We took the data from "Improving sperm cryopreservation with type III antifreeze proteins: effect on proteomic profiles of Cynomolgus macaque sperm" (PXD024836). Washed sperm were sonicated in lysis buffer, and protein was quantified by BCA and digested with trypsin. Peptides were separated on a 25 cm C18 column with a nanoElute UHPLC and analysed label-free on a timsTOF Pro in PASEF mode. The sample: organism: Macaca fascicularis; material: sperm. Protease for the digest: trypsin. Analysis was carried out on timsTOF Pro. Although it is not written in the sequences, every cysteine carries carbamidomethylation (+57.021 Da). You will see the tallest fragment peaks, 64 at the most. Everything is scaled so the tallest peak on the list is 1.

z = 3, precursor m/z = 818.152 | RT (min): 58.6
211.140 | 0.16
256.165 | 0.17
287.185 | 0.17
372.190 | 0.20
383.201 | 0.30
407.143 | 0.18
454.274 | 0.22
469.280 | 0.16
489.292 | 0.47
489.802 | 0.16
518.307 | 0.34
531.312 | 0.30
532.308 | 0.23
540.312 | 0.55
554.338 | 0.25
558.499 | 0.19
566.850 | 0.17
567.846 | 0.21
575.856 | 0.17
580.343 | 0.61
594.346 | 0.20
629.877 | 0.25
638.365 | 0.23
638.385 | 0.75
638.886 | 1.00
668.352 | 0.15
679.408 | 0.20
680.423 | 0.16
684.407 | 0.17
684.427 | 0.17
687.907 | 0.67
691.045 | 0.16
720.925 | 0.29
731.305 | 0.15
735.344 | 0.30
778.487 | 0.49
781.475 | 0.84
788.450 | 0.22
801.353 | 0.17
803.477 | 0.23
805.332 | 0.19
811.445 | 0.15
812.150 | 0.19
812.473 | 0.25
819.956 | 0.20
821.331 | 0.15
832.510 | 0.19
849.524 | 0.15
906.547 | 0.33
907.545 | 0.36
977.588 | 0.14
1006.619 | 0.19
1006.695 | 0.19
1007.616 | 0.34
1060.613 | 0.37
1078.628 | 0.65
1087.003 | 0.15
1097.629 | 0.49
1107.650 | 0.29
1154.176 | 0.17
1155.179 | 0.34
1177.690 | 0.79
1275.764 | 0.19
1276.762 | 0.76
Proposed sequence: AGALRPLVQATVPATPKPPVLDLK, 90%
PTMs: none | Monoisotopic mass: 2451.4577 Da | Matched intensity: 53% | Peptide ends: one end was not made by the enzyme
Annotation: int. PL 211.14 | b5 469.28 | b10++ 489.29 | b11-NH3++ 531.31 | y10++ 554.34 | b12-H2O++ 580.34 | y12-NH3++ 629.88 | y12++ 638.39 | y12++ M+1 638.89 | y13-NH3++ 679.41 | y6 684.43 | y13++ 687.91 | b8 778.49 | y7 781.48 | p-H2O+++ 812.15 | p-NH3+++ 812.47 | b9 906.55 | b9 M+1 907.55 | b10 977.59 | y9 1006.62 | b11-H2O 1060.61 | b11 1078.63 | y10 1107.65 | y22-NH3++ 1154.18 | b12 1177.69 | y12 1275.76